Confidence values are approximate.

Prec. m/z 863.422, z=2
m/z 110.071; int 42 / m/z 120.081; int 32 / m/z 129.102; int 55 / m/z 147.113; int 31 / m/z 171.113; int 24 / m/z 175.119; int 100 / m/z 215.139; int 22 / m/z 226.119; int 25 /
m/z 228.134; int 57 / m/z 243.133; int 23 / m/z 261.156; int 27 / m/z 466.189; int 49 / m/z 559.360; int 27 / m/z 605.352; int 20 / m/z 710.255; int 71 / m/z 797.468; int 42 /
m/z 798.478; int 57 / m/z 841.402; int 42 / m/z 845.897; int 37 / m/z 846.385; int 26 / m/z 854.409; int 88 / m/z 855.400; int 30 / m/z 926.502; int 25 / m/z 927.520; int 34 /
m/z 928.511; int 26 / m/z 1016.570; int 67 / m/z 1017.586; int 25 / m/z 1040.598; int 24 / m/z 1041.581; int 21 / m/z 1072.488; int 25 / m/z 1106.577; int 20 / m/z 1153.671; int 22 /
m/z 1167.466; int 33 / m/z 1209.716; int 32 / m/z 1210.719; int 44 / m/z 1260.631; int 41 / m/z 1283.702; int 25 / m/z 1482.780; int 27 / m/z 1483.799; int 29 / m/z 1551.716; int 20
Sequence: GLGTDEDTLNEILASR, carrying a sodium ion in place of a proton (+21.982 Da) at an undetermined site - 0.25
Precursor neutral mass: 1724.829 Da
What each peak is: 171.113 (b2), 175.119 (y1), 228.134 (b3), 466.189 (b5), 559.360 (y5), 710.255 (b7), 854.409 (precursor-H2O²⁺), 1016.570 (y9), 1167.466 (b11), 1260.631 (y11), 1551.716 (b15)

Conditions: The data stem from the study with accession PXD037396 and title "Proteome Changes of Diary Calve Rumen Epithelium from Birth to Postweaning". The sample is from Bos taurus. Experimental condition: strain: Holstein; material: rumen epithelium. Peptides were generated by digestion with trypsin. Fragmentation: HCD; instrument: Q Exactive HF.